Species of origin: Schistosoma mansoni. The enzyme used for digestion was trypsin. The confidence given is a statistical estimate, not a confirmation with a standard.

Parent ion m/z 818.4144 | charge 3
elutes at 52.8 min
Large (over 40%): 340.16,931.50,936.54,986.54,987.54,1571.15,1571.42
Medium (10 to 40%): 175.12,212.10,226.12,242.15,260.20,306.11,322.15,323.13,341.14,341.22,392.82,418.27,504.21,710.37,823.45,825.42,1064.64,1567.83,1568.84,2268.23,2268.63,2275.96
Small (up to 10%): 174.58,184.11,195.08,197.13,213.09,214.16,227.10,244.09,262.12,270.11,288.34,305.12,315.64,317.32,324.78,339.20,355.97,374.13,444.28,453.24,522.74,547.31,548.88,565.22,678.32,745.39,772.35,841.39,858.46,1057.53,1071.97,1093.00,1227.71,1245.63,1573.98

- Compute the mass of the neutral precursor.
  Mass (neutral) 2452.221 Da, computed as (m/z − 1.00728) × 3.

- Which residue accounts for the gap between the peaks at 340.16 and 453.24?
  The spacing comes out at 113.08. That corresponds to leucine or isoleucine (L/I), residue mass 113.08.

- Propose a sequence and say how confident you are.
  NPQIGSSSDPENYKLIYESAIK (99%)

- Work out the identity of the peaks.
  a2: 184.11
b2-NH3: 195.08
b2: 212.10
y2: 260.20
b3-H2O: 322.15
b3-NH3: 323.13
internal-PQI: 339.20
b3: 340.16
internal-PEN: 341.14
y4: 418.27
b4: 453.24
internal-PENY: 504.21
y5: 547.31
y6: 710.37
internal-PENYKL: 745.39
y7: 823.45
y8: 936.54
y19++: 1057.53
y9: 1064.64
y10: 1227.71
y13: 1567.83
y13 isotope: 1568.84

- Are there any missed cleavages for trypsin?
  1 (after K14).

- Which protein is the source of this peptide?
  Putative l-lactate dehydrogenase (G4VRF8), residues 210 to 231.

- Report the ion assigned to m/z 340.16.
  m/z 340.16 corresponds to b3, i.e. the first 3 residues (NPQ), charge 1+.

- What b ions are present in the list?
  b2, b3 and b4.